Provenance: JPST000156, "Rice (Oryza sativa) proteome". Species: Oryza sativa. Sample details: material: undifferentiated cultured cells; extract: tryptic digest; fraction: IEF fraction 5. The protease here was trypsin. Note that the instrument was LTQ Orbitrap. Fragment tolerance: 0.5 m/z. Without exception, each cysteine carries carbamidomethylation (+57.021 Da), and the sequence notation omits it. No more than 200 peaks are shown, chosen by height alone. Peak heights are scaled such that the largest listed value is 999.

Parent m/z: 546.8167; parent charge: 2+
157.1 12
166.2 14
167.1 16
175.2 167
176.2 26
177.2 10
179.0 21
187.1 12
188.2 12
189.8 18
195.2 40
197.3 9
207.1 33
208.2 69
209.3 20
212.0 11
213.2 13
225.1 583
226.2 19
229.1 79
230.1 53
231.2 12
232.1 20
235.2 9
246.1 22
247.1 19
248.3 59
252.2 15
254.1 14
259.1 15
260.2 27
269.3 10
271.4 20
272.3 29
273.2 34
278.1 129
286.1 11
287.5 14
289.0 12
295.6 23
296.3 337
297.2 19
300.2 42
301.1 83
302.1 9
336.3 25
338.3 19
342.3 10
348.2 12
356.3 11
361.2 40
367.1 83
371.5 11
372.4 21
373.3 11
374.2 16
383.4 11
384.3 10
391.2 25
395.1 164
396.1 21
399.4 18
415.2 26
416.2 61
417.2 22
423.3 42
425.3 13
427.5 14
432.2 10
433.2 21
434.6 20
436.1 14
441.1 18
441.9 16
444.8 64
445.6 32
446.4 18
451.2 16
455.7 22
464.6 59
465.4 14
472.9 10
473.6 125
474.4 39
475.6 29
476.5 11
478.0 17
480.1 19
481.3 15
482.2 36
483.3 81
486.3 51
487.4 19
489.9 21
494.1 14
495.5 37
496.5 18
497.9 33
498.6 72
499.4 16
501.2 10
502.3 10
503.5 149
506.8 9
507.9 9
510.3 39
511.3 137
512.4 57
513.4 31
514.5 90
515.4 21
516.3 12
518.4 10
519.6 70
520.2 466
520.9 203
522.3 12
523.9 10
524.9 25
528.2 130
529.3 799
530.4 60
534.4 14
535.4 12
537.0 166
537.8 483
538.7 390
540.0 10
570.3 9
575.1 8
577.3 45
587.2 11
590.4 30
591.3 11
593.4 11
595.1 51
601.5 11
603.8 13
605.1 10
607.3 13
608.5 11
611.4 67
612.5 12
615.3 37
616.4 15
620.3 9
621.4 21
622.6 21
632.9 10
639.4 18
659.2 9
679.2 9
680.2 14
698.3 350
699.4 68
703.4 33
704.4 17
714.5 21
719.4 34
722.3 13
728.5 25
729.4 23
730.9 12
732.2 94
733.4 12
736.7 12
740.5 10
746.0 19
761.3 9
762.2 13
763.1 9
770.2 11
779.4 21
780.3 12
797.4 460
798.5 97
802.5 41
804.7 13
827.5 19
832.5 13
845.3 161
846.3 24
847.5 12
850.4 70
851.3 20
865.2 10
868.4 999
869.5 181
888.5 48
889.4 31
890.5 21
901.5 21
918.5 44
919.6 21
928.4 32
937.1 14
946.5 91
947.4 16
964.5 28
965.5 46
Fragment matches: 361.2: y3, 611.4: y5, 698.3: y6, 797.4: y7, 868.4: y8, 503.5: y9^2+, 225.1: b2, 296.3: b3, 395.1: b4, 482.2: b5, 595.1: b6, 732.2: b7, 845.3: b8, 946.5: b9, 473.6: b9^2+, 779.4: y7-H2O, 850.4: y8-H2O, 207.1: b2-H2O, 278.1: b3-H2O, 928.4: b9-H2O, 367.1: a4, 537.8: precursor-H2O^2+, 396.1: b4 M+1, 612.5: y5 M+1, 699.4: y6 M+1, 733.4: b7 M+1, 780.3: y7-H2O M+1, 798.5: y7 M+1, 846.3: b8 M+1, 851.3: y8-H2O M+1, 869.5: y8 M+1, 947.4: b9 M+1
What it could be:
* SHAVSIHLTK (prob. 0.99)
Mods: none
Calculated mass: 1091.6087 Da
Precursor error: +9.2 ppm
Bond coverage: 9 of 9
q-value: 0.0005
Order taken from the database: none